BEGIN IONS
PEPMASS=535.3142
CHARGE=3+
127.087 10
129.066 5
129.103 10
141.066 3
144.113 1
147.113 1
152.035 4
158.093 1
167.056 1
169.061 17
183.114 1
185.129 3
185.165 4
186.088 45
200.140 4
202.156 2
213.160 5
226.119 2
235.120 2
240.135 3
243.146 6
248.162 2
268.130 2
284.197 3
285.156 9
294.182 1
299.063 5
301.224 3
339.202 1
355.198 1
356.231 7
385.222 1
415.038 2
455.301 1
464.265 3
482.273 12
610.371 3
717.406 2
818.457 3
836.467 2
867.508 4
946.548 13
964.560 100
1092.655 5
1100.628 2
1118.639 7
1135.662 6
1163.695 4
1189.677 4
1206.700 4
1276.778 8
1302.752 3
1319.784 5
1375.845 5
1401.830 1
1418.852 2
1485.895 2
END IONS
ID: GQVLAK(carb)PGSIKPHTK
Conf.: leaning
Precursor neutral mass: 1602.921 Da
Fragment ions: 147.113 y1 +K, 248.162 y2 +T, 385.222 y3 +H, 482.273 y4 +P, 610.371 y5 +K, 867.508 y8 +GSI, 964.560 y9 +P, 1135.662 y10 +K(carb), 1206.700 y11 +A, 1319.784 y12 +L, 1418.852 y13 +V, 186.088 b2 +GQ, 285.156 b3 +V, 129.103 y1-H2O, 464.265 y4-H2O, 946.548 y9-H2O, 1118.639 y10-NH3, 1189.677 y11-NH3, 1302.752 y12-NH3, 1401.830 y13-NH3, 169.061 b2-NH3, 268.130 b3-NH3, 158.093 a2, 185.129 int LA, 185.165 int VL-CO, 213.160 int VL, 235.120 int PH, 243.146 int AK(carb), 284.197 int VLA, 355.198 int PGSI, 356.231 int LAK(carb), 455.301 int VLAK(carb)

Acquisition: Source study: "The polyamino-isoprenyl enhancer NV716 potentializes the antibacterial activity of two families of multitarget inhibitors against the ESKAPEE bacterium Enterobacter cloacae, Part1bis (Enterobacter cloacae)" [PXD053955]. Origin (species): Enterobacter cloacae. The digest was prepared with trypsin. These spectra were measured on Q Exactive Plus. Fragments with a clear isotope pattern were recalculated as singly charged ions.